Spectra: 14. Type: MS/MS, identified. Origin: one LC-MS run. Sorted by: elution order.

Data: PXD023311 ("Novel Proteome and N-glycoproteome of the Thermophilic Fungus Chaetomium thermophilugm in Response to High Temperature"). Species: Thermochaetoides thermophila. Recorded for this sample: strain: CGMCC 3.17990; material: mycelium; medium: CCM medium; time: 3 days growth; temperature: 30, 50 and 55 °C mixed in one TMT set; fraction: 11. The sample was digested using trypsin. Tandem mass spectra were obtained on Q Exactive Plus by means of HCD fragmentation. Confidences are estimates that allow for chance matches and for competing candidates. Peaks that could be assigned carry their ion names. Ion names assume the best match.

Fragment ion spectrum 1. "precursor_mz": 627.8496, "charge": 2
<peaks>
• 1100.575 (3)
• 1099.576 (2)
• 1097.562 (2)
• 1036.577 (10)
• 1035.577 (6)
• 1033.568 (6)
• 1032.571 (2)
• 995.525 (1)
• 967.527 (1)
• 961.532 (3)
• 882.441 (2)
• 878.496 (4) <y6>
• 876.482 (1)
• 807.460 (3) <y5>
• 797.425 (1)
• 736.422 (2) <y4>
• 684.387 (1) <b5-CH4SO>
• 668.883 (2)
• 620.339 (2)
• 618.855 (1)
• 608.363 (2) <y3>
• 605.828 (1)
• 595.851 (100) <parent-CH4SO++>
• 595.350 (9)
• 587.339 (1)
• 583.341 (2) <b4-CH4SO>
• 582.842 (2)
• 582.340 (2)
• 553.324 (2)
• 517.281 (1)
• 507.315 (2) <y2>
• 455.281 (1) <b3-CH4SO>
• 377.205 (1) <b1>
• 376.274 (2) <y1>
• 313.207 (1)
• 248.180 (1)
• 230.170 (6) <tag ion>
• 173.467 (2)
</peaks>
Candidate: [TMT6plex]-M[Oxidation]AAQTMK[TMT6plex]
Assignment confidence: 0.90
Modifications: a TMT 6/10/11-plex tag on the N-terminus, oxidation on M1 and a TMT 6/10/11-plex tag on K7 | Chemical formula: C47[13C]8H97N11[15N]2O15S2 | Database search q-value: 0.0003

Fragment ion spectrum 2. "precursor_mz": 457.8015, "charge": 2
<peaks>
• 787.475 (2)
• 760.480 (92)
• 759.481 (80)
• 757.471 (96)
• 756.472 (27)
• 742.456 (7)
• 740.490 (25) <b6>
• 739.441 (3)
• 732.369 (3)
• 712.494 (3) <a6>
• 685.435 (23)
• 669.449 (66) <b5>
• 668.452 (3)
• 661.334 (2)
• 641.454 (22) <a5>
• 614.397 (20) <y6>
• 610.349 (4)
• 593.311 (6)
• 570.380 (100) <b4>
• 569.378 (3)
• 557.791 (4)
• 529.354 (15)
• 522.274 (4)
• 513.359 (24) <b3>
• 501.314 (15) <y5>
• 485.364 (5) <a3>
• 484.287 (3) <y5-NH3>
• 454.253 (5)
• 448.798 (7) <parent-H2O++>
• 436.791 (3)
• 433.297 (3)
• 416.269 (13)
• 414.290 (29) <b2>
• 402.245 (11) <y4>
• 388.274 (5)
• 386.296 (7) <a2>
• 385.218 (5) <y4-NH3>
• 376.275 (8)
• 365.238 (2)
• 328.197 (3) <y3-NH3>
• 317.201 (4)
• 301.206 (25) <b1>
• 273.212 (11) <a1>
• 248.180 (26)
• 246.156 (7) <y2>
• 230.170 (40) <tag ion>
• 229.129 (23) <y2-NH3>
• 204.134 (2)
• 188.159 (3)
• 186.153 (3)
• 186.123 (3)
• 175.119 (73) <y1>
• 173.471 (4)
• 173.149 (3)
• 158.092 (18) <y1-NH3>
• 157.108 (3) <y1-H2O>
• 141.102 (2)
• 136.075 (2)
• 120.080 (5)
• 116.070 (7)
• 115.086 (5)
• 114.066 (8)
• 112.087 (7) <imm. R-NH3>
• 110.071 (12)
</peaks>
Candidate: [TMT6plex]-ALVGVAR
Assignment confidence: 0.99
Modifications: a TMT 6/10/11-plex tag on the N-terminus | Chemical formula: C38[13C]4H76N11[15N]O10 | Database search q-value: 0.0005

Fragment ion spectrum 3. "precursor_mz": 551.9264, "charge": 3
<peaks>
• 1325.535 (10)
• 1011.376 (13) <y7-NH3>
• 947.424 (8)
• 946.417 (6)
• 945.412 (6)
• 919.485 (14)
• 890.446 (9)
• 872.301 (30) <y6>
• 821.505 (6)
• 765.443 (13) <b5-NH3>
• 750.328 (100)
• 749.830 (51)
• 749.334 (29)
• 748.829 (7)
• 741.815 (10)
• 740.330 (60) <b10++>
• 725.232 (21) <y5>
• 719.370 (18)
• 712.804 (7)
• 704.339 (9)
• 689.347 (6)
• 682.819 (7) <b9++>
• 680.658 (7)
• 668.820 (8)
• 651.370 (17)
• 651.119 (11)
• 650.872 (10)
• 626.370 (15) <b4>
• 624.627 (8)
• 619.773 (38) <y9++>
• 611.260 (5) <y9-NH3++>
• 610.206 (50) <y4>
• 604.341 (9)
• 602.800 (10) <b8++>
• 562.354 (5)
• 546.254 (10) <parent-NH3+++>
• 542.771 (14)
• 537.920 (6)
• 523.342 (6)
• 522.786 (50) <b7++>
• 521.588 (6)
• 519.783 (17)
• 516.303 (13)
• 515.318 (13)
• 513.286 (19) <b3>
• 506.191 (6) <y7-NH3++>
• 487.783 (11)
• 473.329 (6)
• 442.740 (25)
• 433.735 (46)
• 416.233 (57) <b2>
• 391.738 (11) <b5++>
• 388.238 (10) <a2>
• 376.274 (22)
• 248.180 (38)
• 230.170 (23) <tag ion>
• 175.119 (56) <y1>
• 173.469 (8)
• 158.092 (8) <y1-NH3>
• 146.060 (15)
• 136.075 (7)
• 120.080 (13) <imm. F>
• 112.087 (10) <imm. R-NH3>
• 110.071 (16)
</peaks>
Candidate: [TMT6plex]-GEPIRFDC[Carbamidomethyl]C[Carbamidomethyl]DR
Assignment confidence: 0.99
Modifications: a TMT 6/10/11-plex tag on the N-terminus, carbamidomethylation on C8 and carbamidomethylation on C9 | Chemical formula: C65[13C]4H109N20[15N]O22S2 | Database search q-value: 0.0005

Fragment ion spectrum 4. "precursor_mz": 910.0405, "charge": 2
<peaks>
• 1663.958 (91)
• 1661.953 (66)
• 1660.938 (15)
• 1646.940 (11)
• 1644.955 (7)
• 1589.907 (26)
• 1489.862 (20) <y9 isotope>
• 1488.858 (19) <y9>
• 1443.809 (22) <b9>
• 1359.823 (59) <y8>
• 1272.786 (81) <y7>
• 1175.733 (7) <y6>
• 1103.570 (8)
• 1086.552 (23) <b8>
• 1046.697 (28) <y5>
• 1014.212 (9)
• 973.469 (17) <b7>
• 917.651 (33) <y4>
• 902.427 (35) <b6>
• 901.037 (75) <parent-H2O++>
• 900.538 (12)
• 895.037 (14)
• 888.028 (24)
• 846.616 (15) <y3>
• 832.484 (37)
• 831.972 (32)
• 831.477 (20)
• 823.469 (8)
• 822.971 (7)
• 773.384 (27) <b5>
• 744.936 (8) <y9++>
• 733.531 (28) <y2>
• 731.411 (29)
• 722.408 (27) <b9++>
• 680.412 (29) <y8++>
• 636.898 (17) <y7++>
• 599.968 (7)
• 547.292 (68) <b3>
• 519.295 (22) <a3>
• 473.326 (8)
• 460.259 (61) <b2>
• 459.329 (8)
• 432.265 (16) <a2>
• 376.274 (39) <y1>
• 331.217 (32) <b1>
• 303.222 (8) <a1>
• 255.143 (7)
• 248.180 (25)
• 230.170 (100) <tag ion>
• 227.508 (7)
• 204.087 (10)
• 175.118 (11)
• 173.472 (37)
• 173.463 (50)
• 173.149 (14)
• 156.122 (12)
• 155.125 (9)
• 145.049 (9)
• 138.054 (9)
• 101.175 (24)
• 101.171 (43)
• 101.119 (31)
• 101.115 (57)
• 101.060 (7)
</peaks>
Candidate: [TMT6plex]-TESPEEALK[TMT6plex]K[TMT6plex]
Assignment confidence: 0.99
Modifications: a TMT 6/10/11-plex tag on the N-terminus, a TMT 6/10/11-plex tag on K9 and a TMT 6/10/11-plex tag on K10 | Chemical formula: C72[13C]12H142N15[15N]3O25 | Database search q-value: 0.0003

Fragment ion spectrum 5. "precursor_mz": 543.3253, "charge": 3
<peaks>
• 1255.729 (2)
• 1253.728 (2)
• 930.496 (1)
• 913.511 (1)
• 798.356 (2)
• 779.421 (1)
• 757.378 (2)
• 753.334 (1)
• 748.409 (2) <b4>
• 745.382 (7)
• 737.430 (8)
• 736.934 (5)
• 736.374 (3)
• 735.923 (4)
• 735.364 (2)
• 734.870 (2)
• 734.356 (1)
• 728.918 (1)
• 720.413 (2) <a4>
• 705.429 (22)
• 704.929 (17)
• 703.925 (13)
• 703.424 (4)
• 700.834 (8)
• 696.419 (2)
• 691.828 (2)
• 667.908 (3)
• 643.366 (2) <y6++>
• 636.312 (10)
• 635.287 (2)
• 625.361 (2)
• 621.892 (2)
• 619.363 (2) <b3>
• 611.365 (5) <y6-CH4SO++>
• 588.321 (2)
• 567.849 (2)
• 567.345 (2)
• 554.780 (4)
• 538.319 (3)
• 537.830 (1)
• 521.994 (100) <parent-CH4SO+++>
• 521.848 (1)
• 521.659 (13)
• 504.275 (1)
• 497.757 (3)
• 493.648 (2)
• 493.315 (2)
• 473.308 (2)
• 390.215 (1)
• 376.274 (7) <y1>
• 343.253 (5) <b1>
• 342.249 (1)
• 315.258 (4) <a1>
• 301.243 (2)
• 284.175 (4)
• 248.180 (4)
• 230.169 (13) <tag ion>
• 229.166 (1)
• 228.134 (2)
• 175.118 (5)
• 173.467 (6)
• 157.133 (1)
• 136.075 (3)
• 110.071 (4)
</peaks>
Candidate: [TMT6plex]-IFEEM[Oxidation]K[TMT6plex]K[TMT6plex]
Assignment confidence: 0.90
Modifications: a TMT 6/10/11-plex tag on the N-terminus, oxidation on M5, a TMT 6/10/11-plex tag on K6 and a TMT 6/10/11-plex tag on K7 | Chemical formula: C66[13C]12H129N12[15N]3O19S | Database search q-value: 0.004

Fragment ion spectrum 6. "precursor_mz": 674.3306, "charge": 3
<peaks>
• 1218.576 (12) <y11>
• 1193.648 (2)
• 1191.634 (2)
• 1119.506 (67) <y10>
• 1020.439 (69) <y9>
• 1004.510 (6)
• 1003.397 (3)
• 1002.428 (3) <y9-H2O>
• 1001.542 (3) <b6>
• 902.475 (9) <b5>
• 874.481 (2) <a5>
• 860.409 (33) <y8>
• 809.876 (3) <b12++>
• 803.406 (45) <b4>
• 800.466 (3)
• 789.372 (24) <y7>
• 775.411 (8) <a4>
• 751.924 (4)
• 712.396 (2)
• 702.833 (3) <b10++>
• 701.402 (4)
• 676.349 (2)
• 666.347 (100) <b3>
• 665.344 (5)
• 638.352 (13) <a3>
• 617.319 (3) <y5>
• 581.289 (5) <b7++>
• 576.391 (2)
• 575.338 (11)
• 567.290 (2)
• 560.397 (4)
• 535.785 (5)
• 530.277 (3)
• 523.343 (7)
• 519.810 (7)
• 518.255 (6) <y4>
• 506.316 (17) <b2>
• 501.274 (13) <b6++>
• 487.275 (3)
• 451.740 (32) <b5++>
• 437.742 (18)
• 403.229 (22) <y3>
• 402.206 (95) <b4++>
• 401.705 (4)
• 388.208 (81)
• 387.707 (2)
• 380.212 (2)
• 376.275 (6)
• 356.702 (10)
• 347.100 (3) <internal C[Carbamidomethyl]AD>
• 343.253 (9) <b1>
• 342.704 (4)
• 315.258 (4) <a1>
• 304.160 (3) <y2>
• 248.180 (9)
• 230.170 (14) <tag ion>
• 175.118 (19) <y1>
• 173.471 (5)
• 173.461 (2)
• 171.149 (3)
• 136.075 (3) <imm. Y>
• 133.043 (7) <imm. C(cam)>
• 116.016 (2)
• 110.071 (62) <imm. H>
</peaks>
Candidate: [TMT6plex]-LYC[Carbamidomethyl]HVVC[Carbamidomethyl]ADGVDVER
Assignment confidence: 0.99
Modifications: a TMT 6/10/11-plex tag on the N-terminus, carbamidomethylation on C3 and carbamidomethylation on C7 | Chemical formula: C83[13C]4H138N23[15N]O27S2 | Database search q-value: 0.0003

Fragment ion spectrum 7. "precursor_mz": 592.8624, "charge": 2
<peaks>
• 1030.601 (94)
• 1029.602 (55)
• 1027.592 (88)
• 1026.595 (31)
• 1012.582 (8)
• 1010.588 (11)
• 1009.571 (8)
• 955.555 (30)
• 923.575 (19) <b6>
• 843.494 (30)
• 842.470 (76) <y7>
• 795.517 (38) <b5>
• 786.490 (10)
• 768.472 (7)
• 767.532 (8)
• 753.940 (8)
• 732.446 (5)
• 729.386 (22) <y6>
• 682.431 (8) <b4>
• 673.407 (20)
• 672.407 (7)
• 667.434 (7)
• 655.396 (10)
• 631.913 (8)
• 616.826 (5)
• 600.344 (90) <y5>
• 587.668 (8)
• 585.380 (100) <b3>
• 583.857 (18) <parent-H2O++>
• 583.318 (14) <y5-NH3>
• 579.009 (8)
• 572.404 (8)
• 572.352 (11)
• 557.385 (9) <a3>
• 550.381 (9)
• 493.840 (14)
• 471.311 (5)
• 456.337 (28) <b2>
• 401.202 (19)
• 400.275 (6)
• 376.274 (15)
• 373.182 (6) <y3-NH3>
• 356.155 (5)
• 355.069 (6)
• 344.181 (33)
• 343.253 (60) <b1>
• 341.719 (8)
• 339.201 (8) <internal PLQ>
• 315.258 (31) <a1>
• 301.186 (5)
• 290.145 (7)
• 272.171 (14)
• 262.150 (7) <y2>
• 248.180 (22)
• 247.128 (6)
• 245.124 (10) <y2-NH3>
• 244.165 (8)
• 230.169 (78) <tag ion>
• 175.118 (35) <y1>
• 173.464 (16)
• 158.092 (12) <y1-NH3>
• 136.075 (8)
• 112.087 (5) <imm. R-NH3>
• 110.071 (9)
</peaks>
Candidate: [TMT6plex]-IIEPLQSR
Assignment confidence: 0.99
Modifications: a TMT 6/10/11-plex tag on the N-terminus | Chemical formula: C50[13C]4H94N13[15N]O15 | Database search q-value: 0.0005

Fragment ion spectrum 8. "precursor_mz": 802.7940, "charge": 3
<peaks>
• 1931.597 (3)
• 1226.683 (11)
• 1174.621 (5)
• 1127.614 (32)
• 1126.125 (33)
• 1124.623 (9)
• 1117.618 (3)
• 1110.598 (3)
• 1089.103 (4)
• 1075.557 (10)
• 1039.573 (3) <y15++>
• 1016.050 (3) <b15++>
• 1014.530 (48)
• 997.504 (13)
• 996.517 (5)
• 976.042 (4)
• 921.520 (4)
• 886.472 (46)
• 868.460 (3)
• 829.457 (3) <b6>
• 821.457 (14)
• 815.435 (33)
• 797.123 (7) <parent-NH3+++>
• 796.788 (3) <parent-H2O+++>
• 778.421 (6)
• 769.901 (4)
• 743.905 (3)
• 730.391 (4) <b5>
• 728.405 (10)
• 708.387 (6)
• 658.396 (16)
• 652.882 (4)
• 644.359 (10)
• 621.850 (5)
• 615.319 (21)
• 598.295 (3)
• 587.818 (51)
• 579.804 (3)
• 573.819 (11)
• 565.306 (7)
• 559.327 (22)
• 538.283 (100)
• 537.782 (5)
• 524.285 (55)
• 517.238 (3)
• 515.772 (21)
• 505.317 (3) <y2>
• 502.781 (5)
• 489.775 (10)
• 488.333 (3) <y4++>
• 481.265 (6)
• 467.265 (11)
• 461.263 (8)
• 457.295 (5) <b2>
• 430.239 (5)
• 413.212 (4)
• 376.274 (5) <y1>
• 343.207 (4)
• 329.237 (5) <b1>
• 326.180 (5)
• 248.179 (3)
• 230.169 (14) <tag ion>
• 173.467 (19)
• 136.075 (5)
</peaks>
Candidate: [TMT6plex]-VQSGEVTATAEEIK[TMT6plex]EK[TMT6plex]
Assignment confidence: 0.90
Modifications: a TMT 6/10/11-plex tag on the N-terminus, a TMT 6/10/11-plex tag on K14 and a TMT 6/10/11-plex tag on K16 | Chemical formula: C96[13C]12H183N22[15N]3O35 | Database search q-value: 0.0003

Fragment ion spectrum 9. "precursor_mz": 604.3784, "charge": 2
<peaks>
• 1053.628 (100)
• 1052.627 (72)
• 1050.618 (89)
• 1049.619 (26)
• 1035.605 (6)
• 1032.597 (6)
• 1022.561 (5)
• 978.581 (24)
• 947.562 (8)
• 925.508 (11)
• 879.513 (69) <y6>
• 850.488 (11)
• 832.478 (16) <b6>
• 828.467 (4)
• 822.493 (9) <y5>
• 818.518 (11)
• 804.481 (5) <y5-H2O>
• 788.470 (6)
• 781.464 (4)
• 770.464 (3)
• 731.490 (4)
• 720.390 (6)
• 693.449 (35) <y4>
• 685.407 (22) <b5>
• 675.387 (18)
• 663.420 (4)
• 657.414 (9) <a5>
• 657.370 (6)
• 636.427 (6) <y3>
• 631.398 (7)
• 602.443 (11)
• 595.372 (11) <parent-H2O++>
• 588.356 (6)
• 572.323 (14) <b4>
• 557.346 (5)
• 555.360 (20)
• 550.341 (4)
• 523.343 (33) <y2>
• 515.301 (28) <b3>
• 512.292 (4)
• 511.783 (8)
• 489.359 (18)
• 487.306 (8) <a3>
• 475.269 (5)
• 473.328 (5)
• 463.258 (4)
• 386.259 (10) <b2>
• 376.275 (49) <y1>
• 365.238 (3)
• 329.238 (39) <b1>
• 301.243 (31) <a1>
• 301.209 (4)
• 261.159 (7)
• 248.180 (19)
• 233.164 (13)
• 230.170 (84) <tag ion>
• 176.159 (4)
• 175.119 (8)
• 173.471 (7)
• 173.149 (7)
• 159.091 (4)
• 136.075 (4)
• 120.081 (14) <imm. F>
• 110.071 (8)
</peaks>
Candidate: [TMT6plex]-VGEGIFK[TMT6plex]
Assignment confidence: 0.90
Modifications: a TMT 6/10/11-plex tag on the N-terminus and a TMT 6/10/11-plex tag on K7 | Chemical formula: C51[13C]8H96N10[15N]2O14 | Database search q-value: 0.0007

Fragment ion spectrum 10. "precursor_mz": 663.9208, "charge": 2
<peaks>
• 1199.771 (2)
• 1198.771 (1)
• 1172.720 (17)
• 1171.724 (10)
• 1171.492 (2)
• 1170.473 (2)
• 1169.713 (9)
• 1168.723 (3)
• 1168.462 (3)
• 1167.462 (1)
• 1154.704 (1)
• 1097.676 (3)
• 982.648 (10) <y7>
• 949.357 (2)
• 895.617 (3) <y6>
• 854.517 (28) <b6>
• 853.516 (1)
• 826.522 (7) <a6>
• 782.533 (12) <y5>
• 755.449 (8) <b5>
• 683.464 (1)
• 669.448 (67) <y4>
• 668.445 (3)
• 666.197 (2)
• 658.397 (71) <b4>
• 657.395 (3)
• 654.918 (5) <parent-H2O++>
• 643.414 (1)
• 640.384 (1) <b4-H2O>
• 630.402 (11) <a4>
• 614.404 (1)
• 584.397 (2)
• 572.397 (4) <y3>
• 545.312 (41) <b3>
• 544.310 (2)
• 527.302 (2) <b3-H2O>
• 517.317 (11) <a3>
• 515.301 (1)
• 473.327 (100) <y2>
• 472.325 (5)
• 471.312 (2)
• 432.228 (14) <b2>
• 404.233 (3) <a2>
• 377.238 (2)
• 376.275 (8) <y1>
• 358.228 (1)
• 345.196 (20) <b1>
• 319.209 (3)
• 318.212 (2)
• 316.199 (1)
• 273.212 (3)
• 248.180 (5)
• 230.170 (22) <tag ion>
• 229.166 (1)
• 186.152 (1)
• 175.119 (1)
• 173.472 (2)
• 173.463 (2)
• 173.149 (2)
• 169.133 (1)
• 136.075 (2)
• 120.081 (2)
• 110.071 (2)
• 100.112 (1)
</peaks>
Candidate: [TMT6plex]-DSLLPVPK[TMT6plex]
Assignment confidence: 0.99
Modifications: a TMT 6/10/11-plex tag on the N-terminus and a TMT 6/10/11-plex tag on K8 | Chemical formula: C56[13C]8H109N11[15N]2O16 | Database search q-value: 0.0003

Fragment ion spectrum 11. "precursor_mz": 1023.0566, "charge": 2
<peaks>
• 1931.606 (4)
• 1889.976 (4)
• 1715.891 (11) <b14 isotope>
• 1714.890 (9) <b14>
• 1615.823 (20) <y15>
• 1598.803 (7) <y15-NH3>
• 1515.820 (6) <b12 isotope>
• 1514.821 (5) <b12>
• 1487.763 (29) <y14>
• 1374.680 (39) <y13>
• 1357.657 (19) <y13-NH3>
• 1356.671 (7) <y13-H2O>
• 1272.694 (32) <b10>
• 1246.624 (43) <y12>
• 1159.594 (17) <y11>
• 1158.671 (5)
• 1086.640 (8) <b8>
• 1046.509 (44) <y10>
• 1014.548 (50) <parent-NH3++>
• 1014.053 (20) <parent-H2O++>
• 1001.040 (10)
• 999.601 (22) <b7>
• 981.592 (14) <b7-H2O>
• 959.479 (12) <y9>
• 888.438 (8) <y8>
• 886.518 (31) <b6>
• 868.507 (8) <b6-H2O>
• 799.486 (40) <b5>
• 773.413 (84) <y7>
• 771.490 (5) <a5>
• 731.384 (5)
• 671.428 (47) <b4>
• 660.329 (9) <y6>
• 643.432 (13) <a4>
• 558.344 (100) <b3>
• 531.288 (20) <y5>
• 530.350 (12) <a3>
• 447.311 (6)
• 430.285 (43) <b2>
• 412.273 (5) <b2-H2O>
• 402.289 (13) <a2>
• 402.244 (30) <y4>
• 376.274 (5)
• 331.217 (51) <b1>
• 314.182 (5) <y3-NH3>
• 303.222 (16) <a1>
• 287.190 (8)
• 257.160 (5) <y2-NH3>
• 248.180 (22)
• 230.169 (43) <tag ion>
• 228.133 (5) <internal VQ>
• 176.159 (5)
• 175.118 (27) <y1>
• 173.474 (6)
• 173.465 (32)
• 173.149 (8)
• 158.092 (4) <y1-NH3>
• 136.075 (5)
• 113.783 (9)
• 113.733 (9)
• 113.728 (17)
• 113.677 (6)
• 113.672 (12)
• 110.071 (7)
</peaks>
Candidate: [TMT6plex]-TVQIQSISADIEEAGVR
Assignment confidence: 0.99
Modifications: a TMT 6/10/11-plex tag on the N-terminus | Chemical formula: C84[13C]4H150N23[15N]O31 | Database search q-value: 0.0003

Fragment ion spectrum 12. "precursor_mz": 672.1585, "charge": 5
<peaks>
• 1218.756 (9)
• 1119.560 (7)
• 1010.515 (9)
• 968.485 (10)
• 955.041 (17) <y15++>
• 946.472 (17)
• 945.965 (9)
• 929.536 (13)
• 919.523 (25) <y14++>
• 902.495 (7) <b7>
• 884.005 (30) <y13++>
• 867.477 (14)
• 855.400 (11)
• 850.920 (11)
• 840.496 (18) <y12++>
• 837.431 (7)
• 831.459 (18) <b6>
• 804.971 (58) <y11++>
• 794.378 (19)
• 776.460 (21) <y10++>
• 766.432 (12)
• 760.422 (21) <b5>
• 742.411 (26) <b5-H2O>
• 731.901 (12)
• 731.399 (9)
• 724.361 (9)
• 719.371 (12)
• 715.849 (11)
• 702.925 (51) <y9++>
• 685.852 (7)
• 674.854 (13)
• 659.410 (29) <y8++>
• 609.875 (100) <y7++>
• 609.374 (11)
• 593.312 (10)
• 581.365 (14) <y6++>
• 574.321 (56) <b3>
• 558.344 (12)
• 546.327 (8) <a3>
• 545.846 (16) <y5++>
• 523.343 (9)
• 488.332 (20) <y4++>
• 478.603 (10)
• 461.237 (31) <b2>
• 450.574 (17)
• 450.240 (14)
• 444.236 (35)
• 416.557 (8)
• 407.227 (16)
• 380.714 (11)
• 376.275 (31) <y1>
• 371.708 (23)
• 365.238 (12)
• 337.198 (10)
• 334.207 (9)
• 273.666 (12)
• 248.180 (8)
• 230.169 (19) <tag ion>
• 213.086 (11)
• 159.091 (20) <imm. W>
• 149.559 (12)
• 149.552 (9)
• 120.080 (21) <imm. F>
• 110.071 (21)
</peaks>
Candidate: [TMT6plex]-AC[Carbamidomethyl]IVSAAGDSTWAASAGFSVGADELK[TMT6plex]K[TMT6plex]
Assignment confidence: 0.99
Modifications: a TMT 6/10/11-plex tag on the N-terminus, carbamidomethylation on C2, a TMT 6/10/11-plex tag on K26 and a TMT 6/10/11-plex tag on K27 | Chemical formula: C139[13C]12H241N34[15N]3O46S | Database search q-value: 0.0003

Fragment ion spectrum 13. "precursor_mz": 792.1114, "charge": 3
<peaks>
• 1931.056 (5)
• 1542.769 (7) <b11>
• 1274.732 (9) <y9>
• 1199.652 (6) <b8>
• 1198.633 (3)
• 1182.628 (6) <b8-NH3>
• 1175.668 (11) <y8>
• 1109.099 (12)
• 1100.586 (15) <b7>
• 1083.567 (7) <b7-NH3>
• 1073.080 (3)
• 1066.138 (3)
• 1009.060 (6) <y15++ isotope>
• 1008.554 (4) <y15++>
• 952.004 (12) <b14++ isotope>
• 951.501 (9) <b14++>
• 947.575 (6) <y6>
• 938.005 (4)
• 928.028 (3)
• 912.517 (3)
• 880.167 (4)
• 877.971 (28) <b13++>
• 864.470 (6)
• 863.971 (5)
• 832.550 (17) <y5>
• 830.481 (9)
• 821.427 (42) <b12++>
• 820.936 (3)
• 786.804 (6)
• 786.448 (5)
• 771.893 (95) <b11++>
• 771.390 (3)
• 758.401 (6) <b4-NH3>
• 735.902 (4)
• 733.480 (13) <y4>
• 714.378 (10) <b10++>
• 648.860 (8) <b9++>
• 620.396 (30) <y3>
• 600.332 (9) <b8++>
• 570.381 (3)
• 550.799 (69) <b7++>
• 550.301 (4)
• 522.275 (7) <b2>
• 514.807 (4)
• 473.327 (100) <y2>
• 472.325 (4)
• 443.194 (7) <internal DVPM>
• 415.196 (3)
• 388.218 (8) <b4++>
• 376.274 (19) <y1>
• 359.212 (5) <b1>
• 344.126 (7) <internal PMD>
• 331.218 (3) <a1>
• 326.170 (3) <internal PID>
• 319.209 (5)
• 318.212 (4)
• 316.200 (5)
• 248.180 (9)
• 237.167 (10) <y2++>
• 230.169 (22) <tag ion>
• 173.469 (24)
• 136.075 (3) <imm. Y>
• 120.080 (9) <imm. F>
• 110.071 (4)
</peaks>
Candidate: [TMT6plex]-EYPRPIDVPMDVLFPK[TMT6plex]
Assignment confidence: 0.99
Modifications: a TMT 6/10/11-plex tag on the N-terminus and a TMT 6/10/11-plex tag on K16 | Chemical formula: C106[13C]8H178N22[15N]2O28S | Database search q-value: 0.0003

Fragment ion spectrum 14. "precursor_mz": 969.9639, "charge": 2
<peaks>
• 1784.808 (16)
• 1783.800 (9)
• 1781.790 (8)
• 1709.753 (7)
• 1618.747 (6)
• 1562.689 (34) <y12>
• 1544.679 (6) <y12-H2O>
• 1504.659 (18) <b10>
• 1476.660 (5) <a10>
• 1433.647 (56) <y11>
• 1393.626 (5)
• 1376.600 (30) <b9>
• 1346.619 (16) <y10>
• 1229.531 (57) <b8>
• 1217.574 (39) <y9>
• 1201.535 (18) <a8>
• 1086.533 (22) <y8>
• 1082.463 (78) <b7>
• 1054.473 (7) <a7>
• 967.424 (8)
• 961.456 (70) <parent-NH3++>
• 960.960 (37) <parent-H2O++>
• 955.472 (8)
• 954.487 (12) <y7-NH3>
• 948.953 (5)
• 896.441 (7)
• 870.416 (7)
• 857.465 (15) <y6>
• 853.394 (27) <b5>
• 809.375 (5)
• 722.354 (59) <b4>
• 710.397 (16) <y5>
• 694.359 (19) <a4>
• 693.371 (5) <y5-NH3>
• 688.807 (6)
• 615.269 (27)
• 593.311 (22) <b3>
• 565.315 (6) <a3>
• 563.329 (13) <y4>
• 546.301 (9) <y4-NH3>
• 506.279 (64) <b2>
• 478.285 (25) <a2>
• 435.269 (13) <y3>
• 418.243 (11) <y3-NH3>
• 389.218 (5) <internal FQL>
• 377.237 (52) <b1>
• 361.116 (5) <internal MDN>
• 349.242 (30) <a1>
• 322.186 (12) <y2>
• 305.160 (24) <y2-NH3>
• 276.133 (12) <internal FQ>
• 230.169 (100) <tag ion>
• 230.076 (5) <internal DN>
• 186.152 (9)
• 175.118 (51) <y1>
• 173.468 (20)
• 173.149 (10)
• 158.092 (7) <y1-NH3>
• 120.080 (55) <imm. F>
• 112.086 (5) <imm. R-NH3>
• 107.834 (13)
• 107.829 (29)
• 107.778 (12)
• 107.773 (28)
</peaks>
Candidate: [TMT6plex]-FESEMDNFFQLFR
Assignment confidence: 0.98
Modifications: a TMT 6/10/11-plex tag on the N-terminus | Chemical formula: C87[13C]4H128N19[15N]O25S | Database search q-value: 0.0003